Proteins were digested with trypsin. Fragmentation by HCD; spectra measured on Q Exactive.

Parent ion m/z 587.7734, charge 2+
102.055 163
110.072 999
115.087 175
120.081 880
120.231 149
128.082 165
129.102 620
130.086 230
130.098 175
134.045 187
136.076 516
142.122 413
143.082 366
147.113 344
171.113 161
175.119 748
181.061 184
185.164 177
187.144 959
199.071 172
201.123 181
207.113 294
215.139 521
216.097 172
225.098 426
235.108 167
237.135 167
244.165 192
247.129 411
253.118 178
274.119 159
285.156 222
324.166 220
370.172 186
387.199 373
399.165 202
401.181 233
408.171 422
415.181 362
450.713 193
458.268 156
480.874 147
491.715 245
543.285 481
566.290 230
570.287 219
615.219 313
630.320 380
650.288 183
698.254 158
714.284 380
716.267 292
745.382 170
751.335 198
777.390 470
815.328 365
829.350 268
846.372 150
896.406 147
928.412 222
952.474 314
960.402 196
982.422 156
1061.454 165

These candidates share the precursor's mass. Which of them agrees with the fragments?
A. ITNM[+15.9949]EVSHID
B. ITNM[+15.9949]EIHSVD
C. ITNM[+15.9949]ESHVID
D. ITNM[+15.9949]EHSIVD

The answer is C, ITNM[+15.9949]ESHVID.

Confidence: 99%
Peak labels: 102.055 is imm E, 110.072 is imm H, 134.045 is y1, 187.144 is a2, 215.139 is b2, 247.129 is y2, 324.166 is internal SHV, 415.181 is b7++, 570.287 is y5, 829.350 is b7, 846.372 is y7, 896.406 is y8-CH4SO, 928.412 is b8, 960.402 is y8, 1061.454 is y9